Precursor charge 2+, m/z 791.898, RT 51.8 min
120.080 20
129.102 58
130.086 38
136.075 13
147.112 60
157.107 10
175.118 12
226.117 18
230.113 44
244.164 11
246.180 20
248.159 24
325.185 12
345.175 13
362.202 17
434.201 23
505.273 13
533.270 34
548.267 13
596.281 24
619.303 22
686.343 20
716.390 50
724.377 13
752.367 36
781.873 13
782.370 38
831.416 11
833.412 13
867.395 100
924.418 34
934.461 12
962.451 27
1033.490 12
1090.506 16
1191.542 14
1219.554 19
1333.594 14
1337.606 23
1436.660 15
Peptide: RFYEGVN[+0.9840]GPSTQVK
Confidence: high
Calculated monoisotopic mass: 1581.7787 Da
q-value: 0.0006
From protein: Eukaryotic translation elongation factor 1 delta a (guanine nucleotide exchange protein) (eef1da, A0A671VK19)
Location: 227-240
Residues the ladder does not order: R1-E4, G5-V6, P9-Q12
Fragment ions: 867.395 -> b7; 147.112 -> y1; 129.102 -> y1-H2O; 716.390 -> y7; 230.113 -> internal-TQ; 130.086 -> y1-NH3; 752.367 -> b6; 924.418 -> b8; 596.281 -> b4; 1337.606 -> b12; 434.201 -> b7²⁺; 120.080 -> immonium F; 246.180 -> y2; 1191.542 -> b11-H2O; 136.075 -> immonium Y; 724.377 -> a6; 831.416 -> y8

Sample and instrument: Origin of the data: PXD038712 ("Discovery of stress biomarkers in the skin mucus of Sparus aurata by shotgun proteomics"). Organism: Sparus aurata. Sample conditions: material: skin mucus; treatment: hypoxia. Proteolysis was carried out with trypsin. MS used: Q Exactive.